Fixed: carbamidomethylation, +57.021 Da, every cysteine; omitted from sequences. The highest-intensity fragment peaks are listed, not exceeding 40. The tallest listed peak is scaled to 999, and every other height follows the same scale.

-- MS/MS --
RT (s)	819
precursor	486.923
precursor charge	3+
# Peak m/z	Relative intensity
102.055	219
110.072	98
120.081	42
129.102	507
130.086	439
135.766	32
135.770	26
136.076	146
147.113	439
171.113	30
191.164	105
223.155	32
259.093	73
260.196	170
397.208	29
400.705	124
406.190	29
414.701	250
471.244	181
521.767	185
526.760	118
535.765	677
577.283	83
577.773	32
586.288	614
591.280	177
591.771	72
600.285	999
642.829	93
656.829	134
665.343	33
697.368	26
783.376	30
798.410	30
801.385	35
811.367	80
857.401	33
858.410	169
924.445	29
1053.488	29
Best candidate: QRREEELEELK (confidence 0.99)
Chemical formula: C60H103N19O23
Monoisotopic mass: 1457.7474 Da
Matched intensity: 70%
Backbone bonds with an ion: 5 of 10
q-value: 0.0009
Protein match: PSME3-interacting protein (Psme3ip1, Q91WE2)
Organism: Mus musculus
Stretches of unproven order: Q1-E6
Fragment matches:
- 600.285: b9^2+
- 535.765: b8^2+
- 129.102: y1-H2O
- 147.113: y1
- 130.086: y1-NH3
- 414.701: b6^2+
- 102.055: Imm-E
- 471.244: b7^2+
- 591.280: b9-H2O^2+
- 260.196: y2
- 656.829: b10^2+
- 526.760: b8-H2O^2+
- 811.367: b6-NH3
- 259.093: int(EE)
- 591.771: b9-NH3^2+
- 1053.488: b8-NH3
- 406.190: b6-NH3^2+
- 924.445: b7-NH3

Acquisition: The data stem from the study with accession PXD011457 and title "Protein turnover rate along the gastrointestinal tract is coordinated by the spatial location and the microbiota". The sample was prepared from Mus musculus. Experimental condition: fraction: SAX fraction pH 3. Proteolysis was carried out with trypsin. Fragmentation: HCD.